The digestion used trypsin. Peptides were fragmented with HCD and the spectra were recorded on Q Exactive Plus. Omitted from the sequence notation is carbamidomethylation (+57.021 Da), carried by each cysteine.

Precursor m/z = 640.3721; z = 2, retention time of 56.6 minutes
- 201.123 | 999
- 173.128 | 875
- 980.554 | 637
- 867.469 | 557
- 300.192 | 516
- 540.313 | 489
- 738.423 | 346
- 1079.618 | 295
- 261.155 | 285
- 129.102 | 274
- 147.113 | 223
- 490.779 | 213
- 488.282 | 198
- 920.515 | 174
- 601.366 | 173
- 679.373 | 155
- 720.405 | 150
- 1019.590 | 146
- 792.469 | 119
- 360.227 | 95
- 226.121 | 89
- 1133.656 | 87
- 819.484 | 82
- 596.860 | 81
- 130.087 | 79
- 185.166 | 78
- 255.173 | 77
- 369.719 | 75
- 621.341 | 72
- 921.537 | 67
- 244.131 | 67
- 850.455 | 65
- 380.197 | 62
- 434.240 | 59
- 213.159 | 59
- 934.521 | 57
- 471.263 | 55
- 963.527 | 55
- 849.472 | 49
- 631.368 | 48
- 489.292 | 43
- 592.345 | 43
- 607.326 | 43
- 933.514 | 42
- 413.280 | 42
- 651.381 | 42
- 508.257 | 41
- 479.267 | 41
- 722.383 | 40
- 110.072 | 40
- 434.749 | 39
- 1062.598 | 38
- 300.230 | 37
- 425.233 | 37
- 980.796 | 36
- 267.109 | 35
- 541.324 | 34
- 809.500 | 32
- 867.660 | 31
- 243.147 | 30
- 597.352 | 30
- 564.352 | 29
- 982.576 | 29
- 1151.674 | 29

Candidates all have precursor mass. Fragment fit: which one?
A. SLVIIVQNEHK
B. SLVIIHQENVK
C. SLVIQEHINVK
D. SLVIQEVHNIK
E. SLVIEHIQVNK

Choice E (SLVIEHIQVNK).

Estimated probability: 99%
What each peak is: b2 (201.12), a2 (173.13), y8 (980.55), y7 (867.47), b3 (300.19), y9^2+ (540.31), y6 (738.42), y9 (1079.62), y2 (261.16), y1-H2O (129.10), y1 (147.11), y8^2+ (490.78), y4 (488.28), b8 (920.52), y5 (601.37), b6 (679.37), b9 (1019.59), b7 (792.47), y3 (360.23), y10^2+ (596.86), y1-NH3 (130.09), int(LV-CO) (185.17), y6^2+ (369.72), y2-NH3 (244.13), y7^2+ (434.24), int(LV) (213.16), y4-NH3 (471.26), y8-NH3 (963.53), parent-H2O^2+ (631.37), b4 (413.28), a6 (651.38), Imm-H (110.07), y9-NH3 (1062.60), y7-H2O^2+ (425.23), int(EH) (267.11), y2-H2O (243.15)